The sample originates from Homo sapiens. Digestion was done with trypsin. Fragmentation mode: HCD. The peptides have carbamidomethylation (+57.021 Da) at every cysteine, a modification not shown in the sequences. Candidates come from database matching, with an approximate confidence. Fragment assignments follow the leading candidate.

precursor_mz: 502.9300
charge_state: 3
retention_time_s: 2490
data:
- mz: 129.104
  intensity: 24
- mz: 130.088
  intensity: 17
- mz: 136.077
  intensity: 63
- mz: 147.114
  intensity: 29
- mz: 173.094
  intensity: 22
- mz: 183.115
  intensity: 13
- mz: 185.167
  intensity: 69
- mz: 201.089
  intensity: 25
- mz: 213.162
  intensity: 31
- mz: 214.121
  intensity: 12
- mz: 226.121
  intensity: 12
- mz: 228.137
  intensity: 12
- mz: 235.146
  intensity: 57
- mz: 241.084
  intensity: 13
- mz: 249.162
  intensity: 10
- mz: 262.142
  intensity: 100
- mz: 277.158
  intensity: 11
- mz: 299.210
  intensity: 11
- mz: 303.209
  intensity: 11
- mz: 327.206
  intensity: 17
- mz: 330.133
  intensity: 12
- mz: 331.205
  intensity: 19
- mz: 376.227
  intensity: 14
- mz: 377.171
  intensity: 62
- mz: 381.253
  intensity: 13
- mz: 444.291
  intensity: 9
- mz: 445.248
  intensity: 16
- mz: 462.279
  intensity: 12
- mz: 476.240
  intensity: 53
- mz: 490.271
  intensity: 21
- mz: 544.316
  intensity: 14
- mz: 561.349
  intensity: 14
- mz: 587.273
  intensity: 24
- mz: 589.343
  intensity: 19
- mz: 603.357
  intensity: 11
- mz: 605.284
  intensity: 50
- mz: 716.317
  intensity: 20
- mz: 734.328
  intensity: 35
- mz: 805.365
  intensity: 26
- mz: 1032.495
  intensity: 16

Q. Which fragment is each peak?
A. 129.104 = y1-H2O, 130.088 = y1-NH3, 136.077 = imm Y, 147.114 = y1, 173.094 = int. AE-CO, 185.167 = a2, 201.089 = int. AE, 213.162 = b2, 214.121 = int. VGG, 228.137 = int. GGL, 249.162 = int. LY-CO, 262.142 = y2, 277.158 = int. LY, 327.206 = int. VGGL, 330.133 = int. AEE, 376.227 = b3, 377.171 = y3, 476.240 = y4, 561.349 = a6, 587.273 = y5-H2O, 589.343 = b6, 605.284 = y5, 716.317 = y6-H2O, 734.328 = y6, 805.365 = y7, 1032.495 = y10

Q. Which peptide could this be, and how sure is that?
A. VLYVGGLAEEVDDK (prob. 0.99)

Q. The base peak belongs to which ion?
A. The ion y2 accounts for m/z 262.142: the last 2 residues (DK), charge 1+.

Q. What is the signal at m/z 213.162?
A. m/z 213.162 is due to b2, that is, the first 2 residues (VL), charge 1+.

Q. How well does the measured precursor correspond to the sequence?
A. m/z calculated: 502.9277. Resulting error: +4.5 ppm.

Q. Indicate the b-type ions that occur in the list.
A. b2, b3 and b6.